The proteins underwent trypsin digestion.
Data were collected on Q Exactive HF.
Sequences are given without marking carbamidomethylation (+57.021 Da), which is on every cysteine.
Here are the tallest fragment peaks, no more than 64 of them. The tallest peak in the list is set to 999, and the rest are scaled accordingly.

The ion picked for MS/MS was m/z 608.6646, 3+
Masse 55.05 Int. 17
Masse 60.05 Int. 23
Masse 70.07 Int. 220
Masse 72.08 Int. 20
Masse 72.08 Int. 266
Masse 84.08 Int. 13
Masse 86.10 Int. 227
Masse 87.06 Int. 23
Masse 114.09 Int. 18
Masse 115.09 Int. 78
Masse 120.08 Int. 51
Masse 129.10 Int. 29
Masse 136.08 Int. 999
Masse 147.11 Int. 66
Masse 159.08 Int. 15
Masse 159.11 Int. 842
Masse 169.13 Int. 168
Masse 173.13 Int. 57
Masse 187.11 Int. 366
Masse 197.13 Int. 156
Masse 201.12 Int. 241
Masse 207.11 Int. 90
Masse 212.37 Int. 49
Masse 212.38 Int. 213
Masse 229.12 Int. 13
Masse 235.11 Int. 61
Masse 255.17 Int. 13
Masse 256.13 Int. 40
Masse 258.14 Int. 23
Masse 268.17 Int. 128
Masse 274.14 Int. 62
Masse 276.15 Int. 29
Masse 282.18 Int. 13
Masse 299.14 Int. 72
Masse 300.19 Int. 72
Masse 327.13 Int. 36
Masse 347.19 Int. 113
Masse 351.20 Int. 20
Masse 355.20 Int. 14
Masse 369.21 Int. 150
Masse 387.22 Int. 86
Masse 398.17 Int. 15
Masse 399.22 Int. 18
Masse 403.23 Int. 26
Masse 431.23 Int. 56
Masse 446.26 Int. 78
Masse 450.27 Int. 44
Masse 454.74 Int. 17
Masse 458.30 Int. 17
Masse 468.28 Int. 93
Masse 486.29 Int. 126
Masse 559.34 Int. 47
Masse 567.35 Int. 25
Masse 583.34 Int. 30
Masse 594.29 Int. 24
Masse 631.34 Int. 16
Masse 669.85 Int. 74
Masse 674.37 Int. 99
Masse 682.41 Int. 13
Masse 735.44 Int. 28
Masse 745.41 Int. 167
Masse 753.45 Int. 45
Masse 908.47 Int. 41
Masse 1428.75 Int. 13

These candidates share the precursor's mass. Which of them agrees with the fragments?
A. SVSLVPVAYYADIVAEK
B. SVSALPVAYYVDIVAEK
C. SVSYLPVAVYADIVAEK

A

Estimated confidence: 99%
Fragment annotation:
| m/z | ion |
|---|---|
| 60.05 | a1+ |
| 70.07 | immonium P |
| 72.08 | immonium V |
| 84.08 | immonium K-NH3 |
| 86.10 | immonium L/I |
| 129.10 | y1-H2O+ |
| 136.08 | immonium Y |
| 147.11 | y1+ |
| 159.11 | a2+ |
| 169.13 | int VP-CO |
| 173.13 | int SL-CO |
| 187.11 | b2+ |
| 197.13 | int VP |
| 201.12 | int SL |
| 207.11 | int AY-CO |
| 229.12 | int DI |
| 235.11 | int AY |
| 256.13 | b3-H2O+ |
| 258.14 | y2-H2O+ |
| 268.17 | int PVA |
| 274.14 | b3+ |
| 276.15 | y2+ |
| 282.18 | int VSL-H2O |
| 299.14 | int YY-CO |
| 300.19 | int VSL |
| 327.13 | int YY |
| 347.19 | y3+ |
| 369.21 | b4-H2O+ |
| 387.22 | b4+ |
| 398.17 | int AYY |
| 399.22 | int ADIV |
| 431.23 | int PVAY |
| 446.26 | y4+ |
| 454.74 | y8++ |
| 458.30 | a5+ |
| 468.28 | b5-H2O+ |
| 486.29 | b5+ |
| 559.34 | y5+ |
| 583.34 | b6+ |
| 594.29 | int PVAYY |
| 669.85 | y12++ |
| 674.37 | y6+ |
| 682.41 | b7+ |
| 735.44 | b8-H2O+ |
| 745.41 | y7+ |
| 753.45 | b8+ |
| 908.47 | y8+ |